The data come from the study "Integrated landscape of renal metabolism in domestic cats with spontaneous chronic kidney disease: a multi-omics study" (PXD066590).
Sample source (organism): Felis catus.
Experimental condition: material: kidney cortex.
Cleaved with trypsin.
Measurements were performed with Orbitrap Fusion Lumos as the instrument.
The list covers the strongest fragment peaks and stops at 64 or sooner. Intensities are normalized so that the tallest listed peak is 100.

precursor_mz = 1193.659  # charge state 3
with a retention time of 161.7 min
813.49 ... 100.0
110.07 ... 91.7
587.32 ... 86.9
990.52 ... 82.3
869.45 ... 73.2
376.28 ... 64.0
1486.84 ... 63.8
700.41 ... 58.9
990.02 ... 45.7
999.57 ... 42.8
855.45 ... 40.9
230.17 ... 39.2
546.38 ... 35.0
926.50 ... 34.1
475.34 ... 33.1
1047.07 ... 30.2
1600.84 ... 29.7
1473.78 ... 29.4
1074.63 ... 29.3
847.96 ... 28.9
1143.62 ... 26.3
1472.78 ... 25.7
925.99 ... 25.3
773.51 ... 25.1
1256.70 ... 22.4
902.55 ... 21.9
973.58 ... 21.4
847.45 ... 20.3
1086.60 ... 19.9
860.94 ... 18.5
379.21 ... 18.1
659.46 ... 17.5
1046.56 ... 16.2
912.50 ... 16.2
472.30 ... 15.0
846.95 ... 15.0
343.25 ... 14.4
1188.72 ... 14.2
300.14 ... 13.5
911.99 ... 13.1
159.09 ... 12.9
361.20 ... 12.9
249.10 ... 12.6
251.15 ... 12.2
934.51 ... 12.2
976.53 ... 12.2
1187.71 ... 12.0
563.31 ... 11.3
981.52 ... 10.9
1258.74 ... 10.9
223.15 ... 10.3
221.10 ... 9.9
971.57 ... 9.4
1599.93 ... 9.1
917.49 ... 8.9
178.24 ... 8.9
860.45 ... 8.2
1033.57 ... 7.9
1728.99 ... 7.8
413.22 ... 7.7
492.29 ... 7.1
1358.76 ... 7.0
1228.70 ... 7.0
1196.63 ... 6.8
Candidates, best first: {"(+229.16)-LEDILWSGLTDQHIQLPMAITAENLAVK(+229.16) selected as M+1": "85%"}
Mods: a TMT 6/10/11-plex tag on the N-terminus and a TMT 6/10/11-plex tag on K28
Formula: C156[13C]8H267N37[15N]2O47S
Theoretical neutral mass: 3576.9631 Da
Intensity explained: 85%
Bond coverage: 25 of 27
Taxon: Felis catus
Precursor neutral mass: 3577.955 Da (M+1 peak)
Order not fixed by the main ion series: T10-D11, P17-M18
Annotation: y1 at 376.28, y2 at 475.34, y3 at 546.38, y4 at 659.46, y5 at 773.51, y6 at 902.55, y7 at 973.58, y8 at 1074.63, y9 at 1187.71, y10 at 1258.74, y12 at 1486.84, y13 at 1599.93, b1 at 343.25, b2 at 472.30, b3 at 587.32, b4 at 700.41, b5 at 813.49, b6 at 999.57, b7 at 1086.60, b8 at 1143.62, b9 at 1256.70, b11 at 1472.78, b12 at 1600.84, b13(2+) at 869.45, b14(2+) at 925.99, b15(2+) at 990.02, b16(2+) at 1046.56, b13-H2O(2+) at 860.45, b13-NH3(2+) at 860.94, b15-NH3(2+) at 981.52, a6 at 971.57, a9 at 1228.70, int HI-CO at 223.15, int HI at 251.15, int PMA at 300.14, int QHI at 379.21, int LPMA at 413.22, int HIQL at 492.29, immonium H at 110.07, immonium W at 159.09, tag ion at 230.17, b14(2+)+i at 926.50, b15(2+)+i at 990.52, b16(2+)+i at 1047.07, y9+i at 1188.72, b11+i at 1473.78